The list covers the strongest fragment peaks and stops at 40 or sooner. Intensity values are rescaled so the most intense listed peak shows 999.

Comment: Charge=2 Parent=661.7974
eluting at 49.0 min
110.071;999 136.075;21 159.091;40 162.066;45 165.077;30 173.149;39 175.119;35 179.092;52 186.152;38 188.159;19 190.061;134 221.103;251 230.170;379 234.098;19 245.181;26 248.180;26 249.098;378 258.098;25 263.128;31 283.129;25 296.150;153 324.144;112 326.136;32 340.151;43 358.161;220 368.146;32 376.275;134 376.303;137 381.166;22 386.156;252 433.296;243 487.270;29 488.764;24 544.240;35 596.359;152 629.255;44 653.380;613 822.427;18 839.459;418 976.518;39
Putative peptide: (+42.01)-S(+79.97)HHWGYGK(+229.16) (confidence 99%)
Modified residues: acetylation on the N-terminus, phosphorylation on S1 and a TMT 6/10/11-plex tag on K8
Calculated mass: 1321.5808 Da
Precursor error: -0.4 ppm
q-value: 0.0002
Observed mass: 1321.580 Da
Peak labels: 376.275 y1, 433.296 y2, 596.359 y3, 653.380 y4, 839.459 y5, 976.518 y6, 488.764 y6^2, 822.427 y5-NH3, 249.098 b2-H3PO4, 386.156 b3-H3PO4, 629.255 b5-H3PO4, 296.150 internal-HW-CO, 324.144 internal-HW, 381.166 internal-HWG, 110.071 imm(H), 136.075 imm(Y), 159.091 imm(W), 230.170 whole tag

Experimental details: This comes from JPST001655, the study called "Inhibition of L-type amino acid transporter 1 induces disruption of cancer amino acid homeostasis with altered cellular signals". Origin (species): Homo sapiens. Sample details: material: biliary tract cancer cells; strain: KKU-100; time: 15 min; extract: Fe(III)-IMAC phosphopeptide enrichment. The peptides result from digestion with trypsin. Measured on Q Exactive.